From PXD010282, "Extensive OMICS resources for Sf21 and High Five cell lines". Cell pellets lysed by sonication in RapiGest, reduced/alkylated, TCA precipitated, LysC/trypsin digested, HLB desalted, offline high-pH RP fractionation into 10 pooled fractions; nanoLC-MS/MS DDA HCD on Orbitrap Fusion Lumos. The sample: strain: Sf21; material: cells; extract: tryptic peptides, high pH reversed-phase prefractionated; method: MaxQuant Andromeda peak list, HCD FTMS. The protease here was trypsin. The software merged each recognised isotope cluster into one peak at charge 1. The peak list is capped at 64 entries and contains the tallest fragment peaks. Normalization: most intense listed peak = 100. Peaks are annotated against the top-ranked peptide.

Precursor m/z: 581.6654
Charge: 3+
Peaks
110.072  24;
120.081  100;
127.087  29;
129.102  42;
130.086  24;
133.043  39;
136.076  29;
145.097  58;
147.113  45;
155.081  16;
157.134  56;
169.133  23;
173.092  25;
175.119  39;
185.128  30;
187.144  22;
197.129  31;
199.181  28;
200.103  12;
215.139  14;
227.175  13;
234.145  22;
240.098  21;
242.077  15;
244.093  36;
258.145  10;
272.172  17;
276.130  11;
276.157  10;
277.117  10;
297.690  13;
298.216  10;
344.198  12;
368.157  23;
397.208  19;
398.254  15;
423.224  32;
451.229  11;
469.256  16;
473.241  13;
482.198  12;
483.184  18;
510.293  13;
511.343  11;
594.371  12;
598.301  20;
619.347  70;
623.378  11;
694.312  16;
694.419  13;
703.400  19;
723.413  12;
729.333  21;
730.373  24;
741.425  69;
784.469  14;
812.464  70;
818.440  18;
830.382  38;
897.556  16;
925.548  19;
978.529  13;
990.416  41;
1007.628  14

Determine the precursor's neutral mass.
1741.974 Da, calculated as (m/z − 1.00728) × 3.

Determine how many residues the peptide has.
The peptide is 15 residues long.

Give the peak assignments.
y1 (147.113); y2 (276.157); y3 (423.224); y5 (619.347); y7 (818.440); b3 (398.254); b4 (511.343); b6 (741.425); b7 (812.464); b8 (925.548); y1-H2O (129.102); y1-NH3 (130.086); y2-H2O (258.145); y6-NH3 (730.373); b2-NH3++ (127.087); b5-H2O (594.371); b5-H2O++ (297.690); b6-H2O (723.413); a7 (784.469); a8 (897.556); int(PVF) (344.198); int(PVFE) (473.241); F immonium (120.081)

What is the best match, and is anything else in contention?
- RLQLTEALAQPVFEK (99%)

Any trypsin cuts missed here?
Yes: after R1 (1 in all).

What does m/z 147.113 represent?
The signal at m/z 147.113 is annotated y1: the last residue (K), charge 1+.

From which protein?
N-alpha-acetyltransferase 15, NatA auxiliary subunit (LOC118271157, A0A9R0DSH6, Spodoptera frugiperda), residues 294 to 308; the same sequence is also encoded elsewhere (other genes: 2).